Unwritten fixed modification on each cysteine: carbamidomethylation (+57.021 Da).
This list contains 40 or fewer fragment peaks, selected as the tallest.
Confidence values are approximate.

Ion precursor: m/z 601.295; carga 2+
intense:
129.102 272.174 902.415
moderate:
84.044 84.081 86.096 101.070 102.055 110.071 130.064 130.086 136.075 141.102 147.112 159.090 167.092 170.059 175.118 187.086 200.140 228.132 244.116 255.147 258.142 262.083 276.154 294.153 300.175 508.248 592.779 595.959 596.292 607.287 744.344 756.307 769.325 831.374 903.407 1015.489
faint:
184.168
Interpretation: WIASHTTEEK (prob. 99%)
Modified residues: none | Monoisotopic mass: 1200.5775 Da | Bonds covered: 7 of 9 | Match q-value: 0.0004
Peak labels:
84.044,E-H2O immonium
84.081,K-NH3 immonium
86.096,L/I immonium
102.055,E immonium
110.071,H immonium
129.102,y1-H2O
130.086,y1-NH3
147.112,y1
159.090,W immonium
258.142,y2-H2O
272.174,a2
276.154,y2
300.175,b2
508.248,y9++
592.779,precursor-NH3++
607.287,y5
744.344,y6
831.374,y7
902.415,y8
1015.489,y9

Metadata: Digest: trypsin. The mass spectrometer used was Q Exactive, with HCD as the fragmentation method.